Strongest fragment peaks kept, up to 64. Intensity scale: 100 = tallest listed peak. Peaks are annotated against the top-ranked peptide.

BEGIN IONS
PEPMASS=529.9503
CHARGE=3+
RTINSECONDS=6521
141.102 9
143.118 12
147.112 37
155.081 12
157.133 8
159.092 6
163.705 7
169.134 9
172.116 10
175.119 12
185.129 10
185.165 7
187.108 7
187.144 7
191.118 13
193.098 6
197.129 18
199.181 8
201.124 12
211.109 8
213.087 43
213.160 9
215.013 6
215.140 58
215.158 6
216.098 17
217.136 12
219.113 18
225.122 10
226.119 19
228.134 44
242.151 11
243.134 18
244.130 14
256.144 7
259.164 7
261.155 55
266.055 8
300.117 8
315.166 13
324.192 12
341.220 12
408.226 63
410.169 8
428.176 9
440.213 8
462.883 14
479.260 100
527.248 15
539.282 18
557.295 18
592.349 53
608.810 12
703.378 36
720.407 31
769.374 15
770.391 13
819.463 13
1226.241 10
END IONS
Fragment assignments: {"y1 +K": 147.112, "y2 +N": 261.155, "y3 +F": 408.226, "y4 +A": 479.260, "y5 +I": 592.349, "y6 +Q": 720.407, "y7 +V": 819.463, "b2 +EL": 243.134, "b5 +VQS": 557.295, "b7 +PD": 769.374, "y2-NH3": 244.130, "y6-NH3": 703.378, "b2-H2O": 225.122, "b3-H2O": 324.192, "b5-H2O": 539.282, "a2": 215.140, "internal-IA-CO": 157.133, "internal-IA": 185.129, "internal-LV-CO": 185.165, "internal-AF-CO": 191.118, "internal-PD": 213.087, "internal-LV": 213.160, "internal-QS": 216.098, "internal-AF": 219.113, "internal-VQ": 228.134, "internal-QI": 242.151, "internal-SPD": 300.117, "internal-VQS": 315.166, "internal-LVQ": 341.220, "internal-QSPD": 428.176, "internal-PDVQ": 440.213}
Hits:
  ELVQSPDVQIAFNK - confident, 99%
Modified residues: none
Calculated mass: 1586.8304 Da
Mass error: -0.9 ppm
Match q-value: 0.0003
Protein's organism: Bdellovibrio bacteriovorus
Precursor neutral mass: 1586.829 Da
Residues whose order the peaks leave open: E1-L2, V3-S5, P6-D7

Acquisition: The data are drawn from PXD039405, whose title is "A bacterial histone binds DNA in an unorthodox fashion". The sample: organism: Bdellovibrio bacteriovorus; material: cells; extract: whole cell extract; method: Q Exactive, HCD, 120 min gradient. The proteins were cleaved with trypsin. For these spectra the fragmentation method was HCD.